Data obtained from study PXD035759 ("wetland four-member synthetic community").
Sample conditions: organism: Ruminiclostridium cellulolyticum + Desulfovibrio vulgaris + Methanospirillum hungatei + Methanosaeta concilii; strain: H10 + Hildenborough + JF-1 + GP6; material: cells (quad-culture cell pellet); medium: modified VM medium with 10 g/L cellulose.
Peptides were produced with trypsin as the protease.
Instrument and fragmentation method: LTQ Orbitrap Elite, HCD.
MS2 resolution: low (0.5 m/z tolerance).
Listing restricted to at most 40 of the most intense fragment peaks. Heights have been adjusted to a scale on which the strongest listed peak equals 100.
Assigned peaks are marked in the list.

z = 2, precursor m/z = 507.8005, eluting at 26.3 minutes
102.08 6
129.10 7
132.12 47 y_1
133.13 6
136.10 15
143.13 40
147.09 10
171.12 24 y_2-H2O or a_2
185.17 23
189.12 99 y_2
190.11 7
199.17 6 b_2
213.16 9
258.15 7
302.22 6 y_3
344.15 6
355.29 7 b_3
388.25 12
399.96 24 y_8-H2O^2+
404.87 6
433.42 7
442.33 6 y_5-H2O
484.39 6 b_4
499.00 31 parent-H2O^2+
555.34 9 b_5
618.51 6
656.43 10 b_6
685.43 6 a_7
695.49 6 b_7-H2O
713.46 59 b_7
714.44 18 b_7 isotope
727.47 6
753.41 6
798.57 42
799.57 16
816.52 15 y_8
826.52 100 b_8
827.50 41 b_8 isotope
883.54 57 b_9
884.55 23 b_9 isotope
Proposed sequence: VVREATGLGL [99%]
Mods: none
Elemental formula: C44H79N13O14
Theoretical neutral mass: 1013.5869 Da
Precursor error: -0.5 ppm
Matched intensity: 72%
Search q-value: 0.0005
Source protein: Large ribosomal subunit protein bL12 (rplL, B8I5N1)
Residues: 78-87
Protein's organism: Ruminiclostridium cellulolyticum
Observed mass: 1013.586 Da
Specificity: one end was not made by the enzyme